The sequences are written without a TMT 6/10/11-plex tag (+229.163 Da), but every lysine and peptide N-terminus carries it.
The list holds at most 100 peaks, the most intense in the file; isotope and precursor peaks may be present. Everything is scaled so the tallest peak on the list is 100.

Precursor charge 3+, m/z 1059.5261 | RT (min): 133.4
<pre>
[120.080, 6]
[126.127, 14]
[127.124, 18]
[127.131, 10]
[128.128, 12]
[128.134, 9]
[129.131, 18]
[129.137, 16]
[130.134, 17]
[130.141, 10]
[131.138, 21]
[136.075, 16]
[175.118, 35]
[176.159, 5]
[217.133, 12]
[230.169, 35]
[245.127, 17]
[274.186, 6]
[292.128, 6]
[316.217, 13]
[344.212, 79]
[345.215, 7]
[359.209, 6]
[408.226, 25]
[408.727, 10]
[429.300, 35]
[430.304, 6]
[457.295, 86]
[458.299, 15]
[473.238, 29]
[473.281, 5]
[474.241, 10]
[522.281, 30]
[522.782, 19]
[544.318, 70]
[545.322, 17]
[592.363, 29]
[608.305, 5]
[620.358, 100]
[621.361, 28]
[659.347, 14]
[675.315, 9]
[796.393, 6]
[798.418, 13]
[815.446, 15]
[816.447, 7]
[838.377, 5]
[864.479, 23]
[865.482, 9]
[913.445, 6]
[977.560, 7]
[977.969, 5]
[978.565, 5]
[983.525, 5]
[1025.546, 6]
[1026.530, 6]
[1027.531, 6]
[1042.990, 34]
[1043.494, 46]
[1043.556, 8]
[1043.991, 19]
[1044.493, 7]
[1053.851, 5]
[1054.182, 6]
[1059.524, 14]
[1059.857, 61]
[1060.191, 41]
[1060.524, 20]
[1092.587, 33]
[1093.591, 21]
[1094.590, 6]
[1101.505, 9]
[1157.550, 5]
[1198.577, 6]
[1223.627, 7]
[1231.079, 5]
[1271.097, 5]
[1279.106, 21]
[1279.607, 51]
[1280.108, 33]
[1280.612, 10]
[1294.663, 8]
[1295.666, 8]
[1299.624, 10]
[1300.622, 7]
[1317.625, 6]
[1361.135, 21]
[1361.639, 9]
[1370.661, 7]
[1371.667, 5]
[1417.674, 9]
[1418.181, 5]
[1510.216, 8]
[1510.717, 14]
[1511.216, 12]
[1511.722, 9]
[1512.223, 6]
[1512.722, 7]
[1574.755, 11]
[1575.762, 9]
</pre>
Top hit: NLYPFIDMAYQGFATGDIDRDAQAVR
Match probability: 0.99
Other possibilities: none in contention
Calculated mass: 3175.5600 Da
Bonds covered: 17 of 25
Neutral mass: 3175.556 Da
Assigned peaks: Imm-F at 120.080, reporter ion at 126.127, reporter ion at 127.124, reporter ion at 127.131, reporter ion at 128.128, reporter ion at 128.134, reporter ion at 129.131, reporter ion at 129.137, reporter ion at 130.134, reporter ion at 130.141, reporter ion at 131.138, Imm-Y at 136.075, y1 at 175.118, internal-PF-CO at 217.133, tag ion at 230.169, internal-PF at 245.127, y2 at 274.186, internal-YQ at 292.128, a1 at 316.217, b1 at 344.212, b1 isotope at 345.215, y7++ at 408.226, y7++ isotope at 408.727, a2 at 429.300, a2 isotope at 430.304, b2 at 457.295, b2 isotope at 458.299, internal-PFID at 473.238, y4 at 473.281, internal-PFID isotope at 474.241, y9++ at 522.281, y9++ isotope at 522.782, y5 at 544.318, y5 isotope at 545.322, a3 at 592.363, y11++ at 608.305, b3 at 620.358, b3 isotope at 621.361, y6 at 659.347, internal-PFIDMA at 675.315, y15++ at 796.393, y7-NH3 at 798.418, y7 at 815.446, y7 isotope at 816.447, b5 at 864.479, b5 isotope at 865.482, y8-NH3 at 913.445, b6 at 977.560, b6 isotope at 978.565, y9-H2O at 1025.546, y9-NH3 at 1026.530, y9-NH3 isotope at 1027.531, y19++ at 1042.990, y19++ isotope at 1043.494, y9 at 1043.556, y19++ 2nd isotope at 1043.991, y19++ 3rd isotope at 1044.493, p-NH3+++ at 1053.851, p-NH3+++ isotope at 1054.182, p+++ at 1059.524, b7 at 1092.587, b7 isotope at 1093.591, b7 2nd isotope at 1094.590, y11-NH3 at 1198.577, b8 at 1223.627, y23++ at 1279.106, y23++ isotope at 1279.607, y23++ 2nd isotope at 1280.108, y23++ 3rd isotope at 1280.612, b9 at 1294.663, b9 isotope at 1295.666, y12-NH3 at 1299.624, y12-NH3 isotope at 1300.622, y13-NH3 at 1370.661, y13-NH3 isotope at 1371.667, y15-NH3 at 1574.755, y15-NH3 isotope at 1575.762

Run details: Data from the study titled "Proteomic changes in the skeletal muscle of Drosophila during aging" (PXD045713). Species sampled: Drosophila melanogaster. Sample conditions: run type: fraction series; strain: w1118; material: thorax (skeletal muscle), male; mixed conditions: age 1 week and 8 weeks; fraction: 4. Enzymatic digestion was performed using trypsin. Instrument and fragmentation method: Orbitrap Fusion, HCD.